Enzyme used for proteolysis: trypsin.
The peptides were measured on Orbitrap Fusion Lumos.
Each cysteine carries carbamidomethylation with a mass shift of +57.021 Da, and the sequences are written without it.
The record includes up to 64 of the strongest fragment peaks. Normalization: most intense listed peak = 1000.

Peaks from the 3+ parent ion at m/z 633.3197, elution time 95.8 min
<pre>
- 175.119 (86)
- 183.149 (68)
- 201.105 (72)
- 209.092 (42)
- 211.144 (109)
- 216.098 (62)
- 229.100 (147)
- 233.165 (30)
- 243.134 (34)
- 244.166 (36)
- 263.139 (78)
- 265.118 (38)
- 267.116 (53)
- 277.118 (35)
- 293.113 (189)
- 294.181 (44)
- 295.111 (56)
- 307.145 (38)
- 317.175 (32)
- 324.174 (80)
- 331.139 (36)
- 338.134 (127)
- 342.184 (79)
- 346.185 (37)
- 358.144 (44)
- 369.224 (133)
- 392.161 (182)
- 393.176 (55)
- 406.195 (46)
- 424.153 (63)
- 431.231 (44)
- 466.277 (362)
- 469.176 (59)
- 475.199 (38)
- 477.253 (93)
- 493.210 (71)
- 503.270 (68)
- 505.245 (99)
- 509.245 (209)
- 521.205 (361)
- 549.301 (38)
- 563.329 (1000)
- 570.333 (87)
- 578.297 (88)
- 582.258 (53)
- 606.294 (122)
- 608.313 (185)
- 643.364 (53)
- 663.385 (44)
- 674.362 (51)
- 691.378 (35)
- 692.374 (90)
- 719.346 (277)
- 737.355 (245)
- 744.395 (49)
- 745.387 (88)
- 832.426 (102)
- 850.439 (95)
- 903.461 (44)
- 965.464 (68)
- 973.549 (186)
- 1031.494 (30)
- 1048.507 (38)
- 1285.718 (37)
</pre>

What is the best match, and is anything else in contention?
LGIM[Oxidation]FINQDLEVYNGR
Confidence: high, 99%

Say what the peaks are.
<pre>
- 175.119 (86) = y1
- 183.149 (68) = ?
- 201.105 (72) = ?
- 209.092 (42) = ?
- 211.144 (109) = ?
- 216.098 (62) = ?
- 229.100 (147) = ?
- 233.165 (30) = ?
- 243.134 (34) = ?
- 244.166 (36) = ?
- 263.139 (78) = ?
- 265.118 (38) = ?
- 267.116 (53) = ?
- 277.118 (35) = ?
- 293.113 (189) = ?
- 294.181 (44) = ?
- 295.111 (56) = ?
- 307.145 (38) = ?
- 317.175 (32) = ?
- 324.174 (80) = ?
- 331.139 (36) = ?
- 338.134 (127) = ?
- 342.184 (79) = ?
- 346.185 (37) = y3
- 358.144 (44) = ?
- 369.224 (133) = ?
- 392.161 (182) = ?
- 393.176 (55) = ?
- 406.195 (46) = ?
- 424.153 (63) = ?
- 431.231 (44) = b4
- 466.277 (362) = ?
- 469.176 (59) = ?
- 475.199 (38) = ?
- 477.253 (93) = ?
- 493.210 (71) = ?
- 503.270 (68) = ?
- 505.245 (99) = ?
- 509.245 (209) = y4
- 521.205 (361) = ?
- 549.301 (38) = ?
- 563.329 (1000) = ?
- 570.333 (87) = ?
- 578.297 (88) = b5
- 582.258 (53) = ?
- 606.294 (122) = ?
- 608.313 (185) = y5
- 643.364 (53) = ?
- 663.385 (44) = a6
- 674.362 (51) = ?
- 691.378 (35) = b6
- 692.374 (90) = ?
- 719.346 (277) = y6-H2O
- 737.355 (245) = y6
- 744.395 (49) = ?
- 745.387 (88) = ?
- 832.426 (102) = y7-H2O
- 850.439 (95) = y7
- 903.461 (44) = ?
- 965.464 (68) = y8
- 973.549 (186) = ?
- 1031.494 (30) = ?
- 1048.507 (38) = b9
- 1285.718 (37) = ?
</pre>
Probable second peptide in the scan: EPEM[Oxidation]IDWSGFEPPPPR (3+, m/z 633.96): 369.224 (y3) | 466.277 (y4) | 563.329 (y5) | 692.374 (y6)